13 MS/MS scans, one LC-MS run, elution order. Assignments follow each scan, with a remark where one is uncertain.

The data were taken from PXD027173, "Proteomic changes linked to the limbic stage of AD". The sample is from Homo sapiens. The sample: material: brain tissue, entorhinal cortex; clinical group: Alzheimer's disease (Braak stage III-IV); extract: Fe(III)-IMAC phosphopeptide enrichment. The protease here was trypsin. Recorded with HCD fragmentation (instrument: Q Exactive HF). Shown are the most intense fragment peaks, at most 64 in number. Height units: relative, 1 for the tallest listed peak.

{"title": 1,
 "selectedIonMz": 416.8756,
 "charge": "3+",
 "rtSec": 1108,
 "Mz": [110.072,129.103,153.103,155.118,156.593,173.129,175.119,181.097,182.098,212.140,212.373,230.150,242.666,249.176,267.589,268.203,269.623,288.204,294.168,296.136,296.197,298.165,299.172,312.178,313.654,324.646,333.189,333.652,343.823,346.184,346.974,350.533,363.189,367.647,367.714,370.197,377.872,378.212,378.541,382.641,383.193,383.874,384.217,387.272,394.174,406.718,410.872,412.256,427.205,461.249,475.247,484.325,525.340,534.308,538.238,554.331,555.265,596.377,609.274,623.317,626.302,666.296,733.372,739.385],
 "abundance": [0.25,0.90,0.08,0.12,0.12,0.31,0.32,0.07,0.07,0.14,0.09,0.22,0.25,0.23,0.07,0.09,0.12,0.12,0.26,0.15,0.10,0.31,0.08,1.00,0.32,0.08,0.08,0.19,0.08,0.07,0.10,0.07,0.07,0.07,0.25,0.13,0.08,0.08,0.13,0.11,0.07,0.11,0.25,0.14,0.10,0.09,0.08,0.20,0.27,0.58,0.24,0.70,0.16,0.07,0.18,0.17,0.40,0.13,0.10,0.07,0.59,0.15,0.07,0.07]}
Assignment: TKS[Phospho]LIAQDHR
Conf.: very likely, 95%
Could also be: none
Modified residues: phosphorylation on S3; Matched intensity: 50%; Bond coverage: 8 of 9; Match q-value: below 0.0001; Precursor neutral mass: 1247.605 Da
Peak identities:
- immonium H, 110.072
- y2++, 156.593
- y1+, 175.119
- b2-H2O+, 212.140
- b2+, 230.150
- y4-NH3++, 269.623
- y2-H2O+, 294.168
- b3-H3PO4+, 299.172
- y2+, 312.178
- y5++, 313.654
- y6++, 370.197
- y9+++, 383.193
- precursor-H3PO4+++, 384.217
- internal S[Phospho]LI, 394.174
- precursor-H2O+++, 410.872
- b4-H3PO4+, 412.256
- y3+, 427.205
- y8-H3PO4++, 461.249
- b5-H3PO4+, 525.340
- y4-NH3+, 538.238
- y4+, 555.265
- b6-H3PO4+, 596.377
- y5-NH3+, 609.274
- b5+, 623.317
- y5+, 626.302
- y6+, 739.385

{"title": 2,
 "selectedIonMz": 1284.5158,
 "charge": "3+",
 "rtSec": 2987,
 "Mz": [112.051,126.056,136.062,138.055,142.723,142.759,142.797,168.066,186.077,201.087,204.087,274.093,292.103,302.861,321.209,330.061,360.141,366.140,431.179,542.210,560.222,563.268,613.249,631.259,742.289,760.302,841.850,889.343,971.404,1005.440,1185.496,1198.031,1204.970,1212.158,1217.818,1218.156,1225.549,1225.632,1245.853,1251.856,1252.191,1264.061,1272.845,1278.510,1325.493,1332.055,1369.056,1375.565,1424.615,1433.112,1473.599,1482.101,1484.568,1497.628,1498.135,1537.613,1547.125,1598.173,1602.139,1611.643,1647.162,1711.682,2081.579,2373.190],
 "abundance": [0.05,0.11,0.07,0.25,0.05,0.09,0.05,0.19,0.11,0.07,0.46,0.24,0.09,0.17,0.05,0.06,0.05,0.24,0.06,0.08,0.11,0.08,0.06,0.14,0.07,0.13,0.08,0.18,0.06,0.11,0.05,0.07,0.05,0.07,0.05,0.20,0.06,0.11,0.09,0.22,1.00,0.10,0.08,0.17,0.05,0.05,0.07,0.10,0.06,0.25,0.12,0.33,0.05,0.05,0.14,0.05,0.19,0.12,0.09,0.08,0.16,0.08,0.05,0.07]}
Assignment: AETEEAEEPEEDGEEHVC[Carbamidomethyl]VSASKHS[Phospho]PTEDEESAK
Conf.: likely, 65%
Could also be: AETEEAEEPEEDGEEHVC[Carbamidomethyl]VSAS[Phospho]KHSPTEDEESAK (long shot, 15%); AETEEAEEPEEDGEEHVC[Carbamidomethyl]VS[Phospho]ASKHSPTEDEESAK (long shot, 10%)
The site of the modification is ambiguous.
Precursor neutral mass: 3850.526 Da
Peak identities for the first candidate:
- b2+, 201.087
- internal ETE, 360.141
- b4+, 431.179
- b5-H2O+, 542.210
- b5+, 560.222
- y5+, 563.268
- b6-H2O+, 613.249
- b6+, 631.259
- b7-H2O+, 742.289
- b7+, 760.302
- y15++, 841.850
- b8+, 889.343
- y17++, 971.404
- y9+, 1005.440
- y22-H3PO4++, 1198.031
- y32+++, 1217.818
- y32+++ M+1, 1218.156
- precursor-H3PO4+++, 1251.856
- precursor-H2O+++, 1278.510
- y24++, 1369.056
- y26-H3PO4++, 1433.112
- y26-NH3++, 1473.599
- y26++, 1482.101
- y27-H3PO4++, 1497.628
- y27-H3PO4++ M+1, 1498.135
- y27-H2O++, 1537.613
- y28-H2O++, 1602.139

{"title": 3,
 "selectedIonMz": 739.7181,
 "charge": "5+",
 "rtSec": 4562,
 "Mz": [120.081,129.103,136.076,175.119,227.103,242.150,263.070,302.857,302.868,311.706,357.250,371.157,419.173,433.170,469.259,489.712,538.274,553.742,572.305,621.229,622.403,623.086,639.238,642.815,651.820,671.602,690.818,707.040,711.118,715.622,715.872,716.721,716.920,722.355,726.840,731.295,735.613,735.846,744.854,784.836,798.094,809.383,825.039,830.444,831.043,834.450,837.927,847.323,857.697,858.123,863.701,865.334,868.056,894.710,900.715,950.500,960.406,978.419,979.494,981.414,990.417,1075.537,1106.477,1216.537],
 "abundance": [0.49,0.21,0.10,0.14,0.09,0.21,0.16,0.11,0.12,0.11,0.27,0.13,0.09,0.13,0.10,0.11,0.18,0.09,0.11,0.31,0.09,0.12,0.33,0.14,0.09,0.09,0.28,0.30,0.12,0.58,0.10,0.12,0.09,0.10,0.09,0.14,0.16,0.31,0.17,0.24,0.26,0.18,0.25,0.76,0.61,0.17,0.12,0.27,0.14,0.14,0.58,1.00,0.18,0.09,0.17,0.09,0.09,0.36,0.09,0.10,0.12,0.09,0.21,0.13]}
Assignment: EDAHADPEIQPMKEDDGTFGEYS[Phospho]DAEDHKPLK
Conf.: very likely, 90%
Could also be: none
Modified residues: phosphorylation on S23; Matched intensity: 48%; Bond coverage: 9 of 31; Precursor neutral mass: 3693.554 Da
Peak identities:
- immonium F, 120.081
- y1-H2O+, 129.103
- immonium Y, 136.076
- internal PE, 227.103
- internal IQ, 242.150
- y5++, 311.706
- y3+, 357.250
- b8++, 433.170
- y8++, 469.259
- b9++, 489.712
- b10++, 553.742
- b6-H2O+, 621.229
- y5+, 622.403
- b6+, 639.238
- y11-H3PO4++, 642.815
- y13-H3PO4++, 735.846
- y13++, 784.836
- y14-H3PO4++, 809.383
- b8-H2O+, 847.323
- y22+++, 863.701
- b8+, 865.334
- b9-H2O+, 960.406
- b9+, 978.419
- b18-H2O++, 981.414
- b18++, 990.417
- b10+, 1106.477

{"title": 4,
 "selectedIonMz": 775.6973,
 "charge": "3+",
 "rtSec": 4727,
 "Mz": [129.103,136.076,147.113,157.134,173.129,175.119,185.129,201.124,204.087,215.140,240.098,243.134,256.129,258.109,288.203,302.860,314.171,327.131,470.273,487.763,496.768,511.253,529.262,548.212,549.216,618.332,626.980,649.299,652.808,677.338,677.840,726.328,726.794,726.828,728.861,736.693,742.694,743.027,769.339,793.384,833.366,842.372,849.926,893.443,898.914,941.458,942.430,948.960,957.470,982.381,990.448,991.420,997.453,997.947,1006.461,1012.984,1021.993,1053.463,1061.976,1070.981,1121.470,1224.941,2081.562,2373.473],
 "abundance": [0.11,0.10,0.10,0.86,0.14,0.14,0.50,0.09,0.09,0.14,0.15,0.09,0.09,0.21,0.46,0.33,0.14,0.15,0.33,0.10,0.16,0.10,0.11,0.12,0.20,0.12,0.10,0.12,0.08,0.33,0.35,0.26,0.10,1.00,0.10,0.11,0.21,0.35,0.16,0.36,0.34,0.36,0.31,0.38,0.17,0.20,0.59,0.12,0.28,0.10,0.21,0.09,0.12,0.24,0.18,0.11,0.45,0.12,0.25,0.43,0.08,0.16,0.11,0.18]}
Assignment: AIEQSIEQEEGLNRSS[Phospho]ADLR
Conf.: toss-up, 50%
Could also be: AIEQSIEQEEGLNRS[Phospho]SADLR (toss-up, 40%)
The site of the modification is ambiguous.
Precursor neutral mass: 2324.070 Da
Peak identities for the first candidate:
- a2+, 157.134
- internal SI-CO, 173.129
- y1+, 175.119
- b2+, 185.129
- internal SI, 201.124
- internal IE-CO, 215.140
- internal EQ-H2O, 240.098
- internal IE, 243.134
- internal EQ, 258.109
- y2+, 288.203
- b3+, 314.171
- b5-H2O+, 511.253
- b5+, 529.262
- y11++, 649.299
- y13-H3PO4++, 728.861
- y13-NH3++, 769.339
- y14-H3PO4++, 793.384
- y14-H2O++, 833.366
- y14++, 842.372
- y15-H3PO4++, 849.926
- y16-H3PO4++, 893.443
- y15++, 898.914
- y16++, 942.430
- y17-H3PO4++, 957.470
- y17-H2O++, 997.453
- y17-NH3++, 997.947
- y17++, 1006.461
- y18-H3PO4++, 1021.993
- y18-H2O++, 1061.976
- y18++, 1070.981

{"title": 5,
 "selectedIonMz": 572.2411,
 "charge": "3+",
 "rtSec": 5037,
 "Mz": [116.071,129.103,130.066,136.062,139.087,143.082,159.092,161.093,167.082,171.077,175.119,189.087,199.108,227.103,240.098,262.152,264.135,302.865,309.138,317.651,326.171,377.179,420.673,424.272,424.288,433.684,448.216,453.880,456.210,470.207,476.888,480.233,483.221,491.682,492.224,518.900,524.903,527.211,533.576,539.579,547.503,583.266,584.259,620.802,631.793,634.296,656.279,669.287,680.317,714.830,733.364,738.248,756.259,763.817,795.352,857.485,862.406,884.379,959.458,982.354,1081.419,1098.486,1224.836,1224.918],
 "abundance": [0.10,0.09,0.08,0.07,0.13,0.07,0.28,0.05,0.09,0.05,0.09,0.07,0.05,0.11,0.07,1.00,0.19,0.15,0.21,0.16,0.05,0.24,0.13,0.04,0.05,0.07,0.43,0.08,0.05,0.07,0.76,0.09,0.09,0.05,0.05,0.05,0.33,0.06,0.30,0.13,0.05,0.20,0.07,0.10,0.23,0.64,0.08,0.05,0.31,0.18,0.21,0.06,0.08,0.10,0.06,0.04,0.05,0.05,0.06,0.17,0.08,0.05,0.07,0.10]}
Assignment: RNPHEVQPS[Phospho]Y[Phospho]ATR
Conf.: long shot, 35%
Could also be: RNPHEVQPS[Phospho]YAT[Phospho]R (long shot, 15%); RNPHEVQPSY[Phospho]AT[Phospho]R (long shot, 5%)
The site of the modification is ambiguous.
Precursor neutral mass: 1713.701 Da
Peak identities for the first candidate:
- y1+, 175.119
- b5-NH3++, 309.138
- b5++, 317.651
- y7++, 491.682
- y8-H3PO4++, 492.224
- precursor-H3PO4+++, 539.579
- b5+, 634.296
- b6+, 733.364
- y7-H3PO4+, 884.379
- y7+, 982.354
- y8+, 1081.419

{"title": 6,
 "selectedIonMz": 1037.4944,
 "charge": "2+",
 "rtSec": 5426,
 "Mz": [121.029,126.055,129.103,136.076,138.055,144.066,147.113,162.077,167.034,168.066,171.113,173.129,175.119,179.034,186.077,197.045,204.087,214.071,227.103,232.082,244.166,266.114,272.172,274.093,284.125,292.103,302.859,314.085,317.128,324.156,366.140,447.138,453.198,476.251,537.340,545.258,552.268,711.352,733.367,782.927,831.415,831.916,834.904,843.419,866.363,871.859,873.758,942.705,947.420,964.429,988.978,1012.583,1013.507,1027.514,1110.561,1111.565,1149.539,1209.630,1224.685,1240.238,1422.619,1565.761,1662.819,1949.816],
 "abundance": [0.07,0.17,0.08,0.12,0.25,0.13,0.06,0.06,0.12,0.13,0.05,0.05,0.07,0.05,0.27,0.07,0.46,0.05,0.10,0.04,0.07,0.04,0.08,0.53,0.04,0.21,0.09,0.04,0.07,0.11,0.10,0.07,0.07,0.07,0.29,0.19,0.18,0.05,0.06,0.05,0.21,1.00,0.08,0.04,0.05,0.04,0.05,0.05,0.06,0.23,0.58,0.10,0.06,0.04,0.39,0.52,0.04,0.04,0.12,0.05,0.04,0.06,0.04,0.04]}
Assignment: EGPEPPEEVPPPTT[Phospho]PPVPK
Conf.: likely, 75%
Could also be: EGPEPPEEVPPPT[Phospho]TPPVPK (long shot, 15%)
The site of the modification is ambiguous.
Precursor neutral mass: 2072.974 Da
Peak identities for the first candidate:
- y1-H2O+, 129.103
- y1+, 147.113
- y2+, 244.166
- b3-H2O+, 266.114
- b3+, 284.125
- y5+, 537.340
- y15++, 831.415
- b9+, 964.429
- y10-H3PO4+, 1012.583
- y9+, 1013.507
- y10+, 1110.561
- y10+ M+1, 1111.565
- y11+, 1209.630

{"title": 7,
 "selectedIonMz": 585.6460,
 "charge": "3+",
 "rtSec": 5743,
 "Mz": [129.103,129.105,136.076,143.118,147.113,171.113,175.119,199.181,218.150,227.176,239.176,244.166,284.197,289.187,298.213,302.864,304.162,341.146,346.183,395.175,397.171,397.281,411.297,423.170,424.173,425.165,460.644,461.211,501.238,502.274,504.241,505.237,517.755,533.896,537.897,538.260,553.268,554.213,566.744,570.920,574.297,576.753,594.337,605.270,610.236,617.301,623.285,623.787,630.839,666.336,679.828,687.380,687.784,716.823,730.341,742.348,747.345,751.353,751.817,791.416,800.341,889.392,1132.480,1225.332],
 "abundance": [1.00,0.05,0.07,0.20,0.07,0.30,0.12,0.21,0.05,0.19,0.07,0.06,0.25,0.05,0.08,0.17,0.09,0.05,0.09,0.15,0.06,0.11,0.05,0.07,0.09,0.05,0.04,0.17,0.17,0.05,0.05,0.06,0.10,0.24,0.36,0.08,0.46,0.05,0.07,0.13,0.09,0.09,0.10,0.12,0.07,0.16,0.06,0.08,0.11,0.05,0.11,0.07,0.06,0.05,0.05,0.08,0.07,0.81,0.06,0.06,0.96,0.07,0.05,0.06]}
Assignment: VALLLLDQGAS[Phospho]PHAAAK
Conf.: near certain, 99%
Could also be: none
Modified residues: phosphorylation on S11; Matched intensity: 34%; Bond coverage: 10 of 16; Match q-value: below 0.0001; Precursor neutral mass: 1753.916 Da
Peak identities:
- y1-H2O+, 129.103
- a2+, 143.118
- y1+, 147.113
- b2+, 171.113
- y2+, 218.150
- b3+, 284.197
- y3+, 289.187
- internal ALL, 298.213
- b4+, 397.281
- internal ALLL, 411.297
- y11-H3PO4++, 517.755
- y11++, 566.744
- y12-H3PO4++, 574.297
- y6+, 594.337
- y12++, 623.285
- y12++ M+1, 623.787
- y13-H3PO4++, 630.839
- y13++, 679.828
- y14-H3PO4++, 687.380
- y9-H3PO4+, 791.416
- y9+, 889.392
- y11+, 1132.480

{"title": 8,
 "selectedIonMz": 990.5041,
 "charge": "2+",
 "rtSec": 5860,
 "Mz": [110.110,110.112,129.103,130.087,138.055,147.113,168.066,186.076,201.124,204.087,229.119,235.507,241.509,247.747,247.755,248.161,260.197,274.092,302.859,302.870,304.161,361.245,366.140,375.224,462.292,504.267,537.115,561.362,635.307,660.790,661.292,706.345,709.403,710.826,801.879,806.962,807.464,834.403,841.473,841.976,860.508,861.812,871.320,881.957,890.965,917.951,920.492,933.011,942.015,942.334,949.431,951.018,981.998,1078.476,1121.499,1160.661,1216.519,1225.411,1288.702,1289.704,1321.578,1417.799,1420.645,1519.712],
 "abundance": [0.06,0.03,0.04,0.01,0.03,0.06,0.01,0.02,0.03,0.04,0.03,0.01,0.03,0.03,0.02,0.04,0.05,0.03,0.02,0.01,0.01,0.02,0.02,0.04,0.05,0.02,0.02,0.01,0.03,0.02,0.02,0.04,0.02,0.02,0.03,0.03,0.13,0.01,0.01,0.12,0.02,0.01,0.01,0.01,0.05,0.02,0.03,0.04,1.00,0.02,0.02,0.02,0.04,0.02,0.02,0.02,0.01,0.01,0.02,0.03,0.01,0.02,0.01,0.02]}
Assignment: AES[Phospho]PVKEEAVAEVVTITK
Conf.: very likely, 90%
Could also be: none
Modified residues: phosphorylation on S3; Matched intensity: 14%; Bond coverage: 9 of 17; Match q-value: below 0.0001; Precursor neutral mass: 1978.994 Da
Peak identities:
- y1-H2O+, 129.103
- y1-NH3+, 130.087
- y1+, 147.113
- y2+, 248.161
- y3+, 361.245
- y4+, 462.292
- y5+, 561.362
- b12++, 660.790
- b12++ M+1, 661.292
- y15++, 806.962
- y16-H3PO4++, 841.473
- y8+, 860.508
- y12+, 1288.702
- y12+ M+1, 1289.704

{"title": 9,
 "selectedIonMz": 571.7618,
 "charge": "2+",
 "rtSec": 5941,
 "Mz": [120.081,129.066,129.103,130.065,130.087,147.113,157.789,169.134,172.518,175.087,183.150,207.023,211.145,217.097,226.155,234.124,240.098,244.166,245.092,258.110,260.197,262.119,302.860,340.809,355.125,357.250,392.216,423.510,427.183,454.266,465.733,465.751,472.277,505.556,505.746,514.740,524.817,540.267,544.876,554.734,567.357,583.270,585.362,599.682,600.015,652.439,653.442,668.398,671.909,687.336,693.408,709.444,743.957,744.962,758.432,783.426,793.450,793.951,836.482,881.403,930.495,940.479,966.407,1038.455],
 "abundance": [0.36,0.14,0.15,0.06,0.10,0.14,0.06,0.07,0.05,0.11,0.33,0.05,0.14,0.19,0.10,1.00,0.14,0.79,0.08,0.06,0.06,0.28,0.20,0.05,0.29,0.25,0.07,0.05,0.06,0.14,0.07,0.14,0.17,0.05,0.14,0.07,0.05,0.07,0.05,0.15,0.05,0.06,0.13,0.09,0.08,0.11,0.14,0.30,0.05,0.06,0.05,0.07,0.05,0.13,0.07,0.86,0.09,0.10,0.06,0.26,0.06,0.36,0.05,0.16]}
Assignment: NFDT[Phospho]LDLPK
Conf.: near certain, 99%
Could also be: none
Modified residues: phosphorylation on T4; Matched intensity: 59%; Bond coverage: 7 of 8; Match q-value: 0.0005; Precursor neutral mass: 1141.509 Da
Peak identities:
- immonium F, 120.081
- y1-H2O+, 129.103
- y1-NH3+, 130.087
- y1+, 147.113
- internal LP-CO, 183.150
- internal LP, 211.145
- y2-H2O+, 226.155
- a2+, 234.124
- y2+, 244.166
- b2-NH3+, 245.092
- b2+, 262.119
- y3+, 357.250
- y7-H3PO4++, 392.216
- y4-H2O+, 454.266
- y8-H3PO4++, 465.751
- y4+, 472.277
- y8++, 514.740
- y5+, 585.362
- y6-H3PO4+, 668.398
- y7-H3PO4+, 783.426
- y7+, 881.403
- y8-H3PO4+, 930.495

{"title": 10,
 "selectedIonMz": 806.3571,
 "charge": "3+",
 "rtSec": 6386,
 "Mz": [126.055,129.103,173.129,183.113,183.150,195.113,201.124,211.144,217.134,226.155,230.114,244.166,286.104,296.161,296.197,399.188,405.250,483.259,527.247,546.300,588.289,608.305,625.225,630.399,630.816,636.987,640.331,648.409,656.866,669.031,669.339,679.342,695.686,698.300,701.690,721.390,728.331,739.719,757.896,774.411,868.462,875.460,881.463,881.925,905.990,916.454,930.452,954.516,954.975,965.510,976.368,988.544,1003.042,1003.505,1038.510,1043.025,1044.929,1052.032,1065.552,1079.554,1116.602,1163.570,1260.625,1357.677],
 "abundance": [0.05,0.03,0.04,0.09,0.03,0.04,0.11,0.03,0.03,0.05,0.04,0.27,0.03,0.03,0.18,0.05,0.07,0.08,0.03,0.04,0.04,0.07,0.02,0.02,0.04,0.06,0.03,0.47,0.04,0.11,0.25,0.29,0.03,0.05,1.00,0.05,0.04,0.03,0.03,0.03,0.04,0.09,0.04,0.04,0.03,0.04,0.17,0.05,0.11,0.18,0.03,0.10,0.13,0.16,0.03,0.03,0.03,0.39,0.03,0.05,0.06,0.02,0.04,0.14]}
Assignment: TPTEEGT[Phospho]PTSEQNPFLFQEGK
Conf.: toss-up, 40%
Could also be: T[Phospho]PTEEGTPTSEQNPFLFQEGK (toss-up, 40%)
The site of the modification is ambiguous.
Precursor neutral mass: 2416.049 Da
Peak identities for the first candidate:
- y1-H2O+, 129.103
- y8++, 483.259
- y5+, 608.305
- b7-H3PO4+, 698.300
- y6+, 721.390
- y7+, 868.462
- y8+, 965.510
- b9-H2O+, 976.368
- y9+, 1079.554

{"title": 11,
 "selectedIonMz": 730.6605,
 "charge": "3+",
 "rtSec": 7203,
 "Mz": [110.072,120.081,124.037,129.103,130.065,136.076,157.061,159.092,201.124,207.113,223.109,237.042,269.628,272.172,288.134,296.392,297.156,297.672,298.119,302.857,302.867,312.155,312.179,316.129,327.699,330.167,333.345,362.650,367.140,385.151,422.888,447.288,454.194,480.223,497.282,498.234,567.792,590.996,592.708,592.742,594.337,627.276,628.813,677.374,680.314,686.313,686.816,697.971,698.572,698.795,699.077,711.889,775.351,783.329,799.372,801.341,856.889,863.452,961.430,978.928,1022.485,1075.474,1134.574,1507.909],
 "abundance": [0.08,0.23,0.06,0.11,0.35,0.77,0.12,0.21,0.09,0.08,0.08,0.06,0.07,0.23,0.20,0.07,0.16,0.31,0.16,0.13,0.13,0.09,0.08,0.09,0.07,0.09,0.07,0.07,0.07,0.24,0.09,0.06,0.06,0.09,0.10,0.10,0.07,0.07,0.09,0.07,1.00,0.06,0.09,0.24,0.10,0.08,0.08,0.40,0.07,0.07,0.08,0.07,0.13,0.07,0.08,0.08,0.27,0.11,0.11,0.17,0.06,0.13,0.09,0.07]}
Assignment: EWSLESSPAQNWT[Phospho]PPQPR
Conf.: very likely, 90%
Could also be: none
Modified residues: phosphorylation on T13; Matched intensity: 44%; Bond coverage: 8 of 17; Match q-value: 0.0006; Precursor neutral mass: 2188.960 Da
Peak identities:
- immonium W, 159.092
- y2+, 272.172
- a2+, 288.134
- internal PAQ, 297.156
- y5++, 297.672
- b2-H2O+, 298.119
- internal SLE-H2O, 312.155
- b2+, 316.129
- internal SLE, 330.167
- b3-H2O+, 385.151
- y4+, 497.282
- b4-H2O+, 498.234
- y5+, 594.337
- b5-H2O+, 627.276
- y6-H3PO4+, 677.374
- y11++, 686.313
- y11++ M+1, 686.816
- y6+, 775.351
- b7-H2O+, 801.341
- y7-H3PO4+, 863.452
- y7+, 961.430
- y8+, 1075.474

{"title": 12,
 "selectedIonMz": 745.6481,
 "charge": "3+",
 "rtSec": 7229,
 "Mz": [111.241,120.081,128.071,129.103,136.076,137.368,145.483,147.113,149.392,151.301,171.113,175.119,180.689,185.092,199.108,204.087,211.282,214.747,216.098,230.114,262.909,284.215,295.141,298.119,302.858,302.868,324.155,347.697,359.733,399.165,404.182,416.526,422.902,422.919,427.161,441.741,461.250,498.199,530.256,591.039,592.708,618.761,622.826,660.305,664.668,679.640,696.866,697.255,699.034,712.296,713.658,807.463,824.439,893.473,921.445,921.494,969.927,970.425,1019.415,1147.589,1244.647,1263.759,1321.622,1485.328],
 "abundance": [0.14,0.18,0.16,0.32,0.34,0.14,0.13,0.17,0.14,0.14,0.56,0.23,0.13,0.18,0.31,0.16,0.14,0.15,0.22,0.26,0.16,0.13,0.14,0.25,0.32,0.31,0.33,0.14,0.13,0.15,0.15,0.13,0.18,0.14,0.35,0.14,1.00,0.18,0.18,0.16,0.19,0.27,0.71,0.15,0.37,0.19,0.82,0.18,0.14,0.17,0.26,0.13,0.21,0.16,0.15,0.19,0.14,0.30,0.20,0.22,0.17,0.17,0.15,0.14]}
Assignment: [Gln->pyro-Glu]-QWEAGSAGAASPEELAS[Phospho]PEER
Conf.: very likely, 90%
Could also be: none
Modified residues: cyclisation to pyroglutamate on the N-terminus and phosphorylation on S17; Matched intensity: 12%; Bond coverage: 7 of 20; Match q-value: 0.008; Precursor neutral mass: 2233.922 Da
Peak identities:
- y1+, 175.119
- b2+, 298.119
- a3+, 399.165
- b3+, 427.161
- b4+, 498.199
- y4+, 530.256
- y10++, 618.761
- y5+, 697.255

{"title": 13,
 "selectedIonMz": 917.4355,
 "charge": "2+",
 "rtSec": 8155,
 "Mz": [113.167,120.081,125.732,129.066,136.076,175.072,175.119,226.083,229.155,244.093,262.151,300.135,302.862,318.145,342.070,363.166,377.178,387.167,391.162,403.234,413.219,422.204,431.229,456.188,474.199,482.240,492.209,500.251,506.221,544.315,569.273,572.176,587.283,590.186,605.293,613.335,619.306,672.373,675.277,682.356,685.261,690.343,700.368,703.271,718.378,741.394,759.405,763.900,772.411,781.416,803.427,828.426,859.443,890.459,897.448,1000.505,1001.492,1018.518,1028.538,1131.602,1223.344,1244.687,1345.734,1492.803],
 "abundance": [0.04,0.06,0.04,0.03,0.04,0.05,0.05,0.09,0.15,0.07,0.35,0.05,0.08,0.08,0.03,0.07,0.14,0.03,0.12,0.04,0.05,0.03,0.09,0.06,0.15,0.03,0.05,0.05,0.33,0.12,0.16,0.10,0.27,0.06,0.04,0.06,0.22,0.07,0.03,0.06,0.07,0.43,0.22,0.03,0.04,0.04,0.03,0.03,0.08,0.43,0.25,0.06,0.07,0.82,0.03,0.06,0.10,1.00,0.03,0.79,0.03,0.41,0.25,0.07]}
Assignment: SSS[Phospho]FTLLQSLAIEDSR
Conf.: near certain, 98%
Could also be: none
Modified residues: phosphorylation on S3; Matched intensity: 71%; Bond coverage: 14 of 15; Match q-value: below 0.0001; Precursor neutral mass: 1832.856 Da
Peak identities:
- immonium F, 120.081
- b2+, 175.072
- y1+, 175.119
- b3-H3PO4+, 244.093
- y2+, 262.151
- b3+, 342.070
- y3+, 377.178
- b4-H3PO4+, 391.162
- b5-H3PO4+, 492.209
- y4+, 506.221
- b5-H2O+, 572.176
- b5+, 590.186
- b6-H3PO4+, 605.293
- y5+, 619.306
- a6+, 675.277
- b6-H2O+, 685.261
- y6+, 690.343
- b6+, 703.271
- b7-H3PO4+, 718.378
- y14-H3PO4++, 781.416
- y7+, 803.427
- y8+, 890.459
- y9-H2O+, 1000.505
- y9-NH3+, 1001.492
- y9+, 1018.518
- y10+, 1131.602
- y11+, 1244.687
- y12+, 1345.734
- y13+, 1492.803